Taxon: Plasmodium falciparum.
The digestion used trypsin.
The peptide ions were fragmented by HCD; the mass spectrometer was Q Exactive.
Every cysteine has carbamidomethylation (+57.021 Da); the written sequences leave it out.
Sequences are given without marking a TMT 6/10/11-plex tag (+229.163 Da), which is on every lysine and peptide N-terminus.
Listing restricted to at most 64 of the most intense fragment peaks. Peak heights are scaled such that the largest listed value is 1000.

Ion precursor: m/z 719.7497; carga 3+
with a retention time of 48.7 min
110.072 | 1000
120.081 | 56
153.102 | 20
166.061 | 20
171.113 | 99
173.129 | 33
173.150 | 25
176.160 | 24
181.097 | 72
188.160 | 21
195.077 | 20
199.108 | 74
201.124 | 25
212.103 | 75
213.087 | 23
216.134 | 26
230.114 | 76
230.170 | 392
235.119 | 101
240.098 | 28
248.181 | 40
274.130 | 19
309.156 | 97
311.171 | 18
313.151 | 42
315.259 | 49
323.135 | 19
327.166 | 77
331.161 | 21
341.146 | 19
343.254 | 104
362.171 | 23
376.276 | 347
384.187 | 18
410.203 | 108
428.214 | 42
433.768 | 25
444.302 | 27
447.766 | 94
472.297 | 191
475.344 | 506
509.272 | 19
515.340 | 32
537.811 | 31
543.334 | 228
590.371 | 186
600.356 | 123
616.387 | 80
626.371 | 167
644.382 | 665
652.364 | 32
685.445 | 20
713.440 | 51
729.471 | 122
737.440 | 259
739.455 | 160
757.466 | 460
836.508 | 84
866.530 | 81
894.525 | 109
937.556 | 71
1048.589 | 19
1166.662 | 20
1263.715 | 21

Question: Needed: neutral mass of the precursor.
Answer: 2156.227 Da. Working: subtract the proton mass 1.00728 from the m/z, then multiply by 3.

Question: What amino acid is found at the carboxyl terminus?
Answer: Lysine, i.e. K.

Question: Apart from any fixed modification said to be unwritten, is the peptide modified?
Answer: No modifications to list.

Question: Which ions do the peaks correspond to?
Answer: 110.072 Imm-H, 120.081 Imm-F, 171.113 PT-CO internal, 173.129 TV-CO internal, 181.097 PT-H2O internal, 199.108 PT internal, 201.124 TV internal, 212.103 TQ-H2O internal, 230.114 TQ internal, 230.170 cleaved tag, 235.119 HP internal, 309.156 PTQ-H2O internal, 313.151 TQT-H2O internal, 315.259 a1, 327.166 PTQ internal, 331.161 TQT internal, 343.254 b1, 362.171 VFD internal, 376.276 y1, 428.214 PTQT internal, 444.302 a2, 447.766 b6^2, 472.297 b2, 475.344 y2, 515.340 a3, 537.811 b8-H2O^2, 543.334 b3, 590.371 y3, 616.387 a4, 626.371 b4-H2O, 644.382 b4, 652.364 b10-H2O^2, 729.471 a5, 737.440 y4, 739.455 b5-H2O, 757.466 b5, 836.508 y5, 866.530 a6, 894.525 b6, 937.556 y6, 1048.589 y7-NH3, 1166.662 y8, 1263.715 y9

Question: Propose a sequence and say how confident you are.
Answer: {"LEATLHPTQTVFDVK": 0.99}

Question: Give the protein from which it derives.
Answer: Endoplasmic reticulum chaperone BIP (Pfgrp, Q07615), residues 81 to 95.

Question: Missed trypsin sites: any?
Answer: No.

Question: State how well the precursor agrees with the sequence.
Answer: Theoretical m/z 719.7488; mass error +1.2 ppm.

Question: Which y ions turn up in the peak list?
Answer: y1, y2, y3, y4, y5, y6, y8 and y9.